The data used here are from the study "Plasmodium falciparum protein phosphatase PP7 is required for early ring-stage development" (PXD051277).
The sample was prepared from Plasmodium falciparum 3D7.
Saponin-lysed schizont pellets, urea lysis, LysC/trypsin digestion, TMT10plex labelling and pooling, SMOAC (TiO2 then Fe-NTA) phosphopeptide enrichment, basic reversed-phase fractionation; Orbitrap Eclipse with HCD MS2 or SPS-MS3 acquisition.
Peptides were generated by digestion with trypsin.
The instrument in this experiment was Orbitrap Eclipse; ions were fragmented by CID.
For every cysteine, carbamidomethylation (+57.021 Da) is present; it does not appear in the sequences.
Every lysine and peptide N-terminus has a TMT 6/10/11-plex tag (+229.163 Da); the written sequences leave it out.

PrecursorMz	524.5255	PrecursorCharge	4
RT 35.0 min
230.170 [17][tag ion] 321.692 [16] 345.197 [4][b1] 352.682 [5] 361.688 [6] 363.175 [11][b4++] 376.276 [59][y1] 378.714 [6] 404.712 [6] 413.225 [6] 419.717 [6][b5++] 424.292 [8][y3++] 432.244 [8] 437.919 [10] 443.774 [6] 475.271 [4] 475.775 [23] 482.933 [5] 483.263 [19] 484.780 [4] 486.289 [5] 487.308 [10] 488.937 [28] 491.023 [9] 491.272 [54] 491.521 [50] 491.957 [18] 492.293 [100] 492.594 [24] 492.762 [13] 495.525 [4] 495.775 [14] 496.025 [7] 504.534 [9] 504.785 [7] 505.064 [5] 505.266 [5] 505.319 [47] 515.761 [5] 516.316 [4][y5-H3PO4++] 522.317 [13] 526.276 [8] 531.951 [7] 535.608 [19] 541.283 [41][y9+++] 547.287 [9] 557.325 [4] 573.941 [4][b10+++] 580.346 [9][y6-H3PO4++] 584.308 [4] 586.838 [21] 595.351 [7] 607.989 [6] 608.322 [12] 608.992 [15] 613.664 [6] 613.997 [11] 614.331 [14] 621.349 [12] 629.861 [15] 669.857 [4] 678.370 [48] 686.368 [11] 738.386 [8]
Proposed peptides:
* DEHNIQS(+79.97)DNKK (very high)
Mods: phosphorylation on S7 | Elemental formula: C77[13C]12H147N21[15N]3O31P | Theoretical neutral mass: 2094.0715 Da | Mass error: +0.6 ppm | Matched intensity: 17% | Bond coverage: 6 of 10 | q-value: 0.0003 | Protein match: Uncharacterized protein (PF3D7_1421600, Q8ILN4) | Residues: 647-657 | Taxon: Plasmodium falciparum | Order taken from the database: H3-N4, Q6-D8, N9-K10